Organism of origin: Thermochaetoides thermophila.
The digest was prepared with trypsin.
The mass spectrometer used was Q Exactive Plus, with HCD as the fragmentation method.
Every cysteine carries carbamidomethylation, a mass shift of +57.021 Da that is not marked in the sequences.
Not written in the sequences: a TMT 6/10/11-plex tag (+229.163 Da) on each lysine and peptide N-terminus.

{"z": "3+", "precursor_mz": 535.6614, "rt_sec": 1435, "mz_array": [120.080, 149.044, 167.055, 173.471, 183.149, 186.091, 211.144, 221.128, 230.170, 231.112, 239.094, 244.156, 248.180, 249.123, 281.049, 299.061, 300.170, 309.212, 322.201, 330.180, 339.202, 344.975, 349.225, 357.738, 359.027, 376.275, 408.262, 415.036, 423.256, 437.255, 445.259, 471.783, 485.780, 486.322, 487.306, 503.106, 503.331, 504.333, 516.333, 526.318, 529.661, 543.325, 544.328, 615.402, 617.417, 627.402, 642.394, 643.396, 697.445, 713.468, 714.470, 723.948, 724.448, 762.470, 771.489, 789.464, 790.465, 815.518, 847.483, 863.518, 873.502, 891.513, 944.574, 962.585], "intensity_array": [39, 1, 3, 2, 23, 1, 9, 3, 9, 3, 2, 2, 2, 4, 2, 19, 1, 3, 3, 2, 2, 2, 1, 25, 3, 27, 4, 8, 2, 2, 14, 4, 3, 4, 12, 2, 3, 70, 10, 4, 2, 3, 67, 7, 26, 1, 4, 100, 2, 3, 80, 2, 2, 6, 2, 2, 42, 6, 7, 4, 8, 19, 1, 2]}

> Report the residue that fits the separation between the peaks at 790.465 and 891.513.
Taking the difference yields 101.048, in agreement with threonine (T), residue mass 101.048.

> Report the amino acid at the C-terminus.
K, that is, lysine.

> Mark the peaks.
376.275 [y1 +K], 504.333 [y2 +Q], 617.417 [y3 +I], 309.212 [y3^2], 714.470 [y4 +P], 357.738 [y4^2], 815.518 [y5 +T], 408.262 [y5^2], 962.585 [y6 +F], 445.259 [b3 +GAS], 544.328 [b4 +V], 643.396 [b5 +V], 790.465 [b6 +F], 891.513 [b7 +T], 486.322 [y2-18], 487.306 [y2-17], 244.156 [y2-17^2], 697.445 [y4-17], 349.225 [y4-17^2], 944.574 [y6-18], 526.318 [b4-18], 873.502 [b7-18], 516.333 [a4], 615.402 [a5], 762.470 [a6], 863.518 [a7], 529.661 [precursor-18^3], 183.149 [internal-PI-28], 211.144 [internal-PI], 221.128 [internal-FT-28], 231.112 [internal-FT-18], 249.123 [internal-FT], 339.202 [internal-PIQ], 120.080 [F immonium], 230.170 [cleaved tag]

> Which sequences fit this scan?
GASVVFTPIQK
Reliability: very high